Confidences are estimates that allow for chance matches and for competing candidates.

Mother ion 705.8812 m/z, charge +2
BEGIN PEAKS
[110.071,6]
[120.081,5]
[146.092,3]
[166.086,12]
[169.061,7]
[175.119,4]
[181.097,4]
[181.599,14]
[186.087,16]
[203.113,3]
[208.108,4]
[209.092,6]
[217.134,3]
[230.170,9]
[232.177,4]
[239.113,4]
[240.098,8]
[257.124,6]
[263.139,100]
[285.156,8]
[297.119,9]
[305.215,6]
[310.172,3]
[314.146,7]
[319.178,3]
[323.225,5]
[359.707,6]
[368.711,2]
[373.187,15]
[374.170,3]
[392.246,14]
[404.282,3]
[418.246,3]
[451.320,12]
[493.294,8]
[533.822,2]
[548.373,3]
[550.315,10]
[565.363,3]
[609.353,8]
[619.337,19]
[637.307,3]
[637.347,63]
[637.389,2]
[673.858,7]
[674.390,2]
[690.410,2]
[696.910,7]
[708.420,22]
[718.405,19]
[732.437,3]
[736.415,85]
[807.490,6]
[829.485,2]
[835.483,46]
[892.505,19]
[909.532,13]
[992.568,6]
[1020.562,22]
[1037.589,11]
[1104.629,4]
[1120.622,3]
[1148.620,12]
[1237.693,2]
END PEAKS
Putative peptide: (+304.21)-STGSVVGQQPF - very high, 99%
Modified residues: a TMTpro tag on the N-terminus
Chemical formula: C56[13C]7H100N14[15N]2O20
Calculated mass: 1409.7475 Da
Explained intensity: 74%
Bond coverage: 10 of 10
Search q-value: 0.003
Neutral mass: 1409.748 Da
Peptide ends: one end was not made by the enzyme
Residues the ladder does not order: none
Peak identities: y1+ 166.086 | y2+ 263.139 | b1+ 392.246 | b2+ 493.294 | b3+ 550.315 | b4+ 637.347 | b5+ 736.415 | b6+ 835.483 | b7+ 892.505 | b8+ 1020.562 | b9+ 1148.620 | y3-H2O+ 373.187 | y3-NH3+ 374.170 | b4-H2O+ 619.337 | b5-H2O+ 718.405 | a4+ 609.353 | a5+ 708.420 | a6+ 807.490 | a8+ 992.568 | a9+ 1120.622 | GQ internal 186.087 | QQ internal 257.124 | VGQ internal 285.156 | GQQ internal 314.146 | immonium F 120.081 | intact tag 305.215

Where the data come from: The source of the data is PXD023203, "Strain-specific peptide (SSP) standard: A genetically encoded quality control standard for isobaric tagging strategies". Source species: Mus musculus. Recorded for this sample: material: liver; mixed channels: liver from 8 mouse strains (129S1/SvImJ, A/J, C57BL/6J, CAST/EiJ, NOD/ShiLtJ, NZO/HlLtJ, PWK/PhJ, WSB/EiJ). Digestion enzyme: trypsin. Data were collected with HCD fragmentation on Orbitrap Eclipse.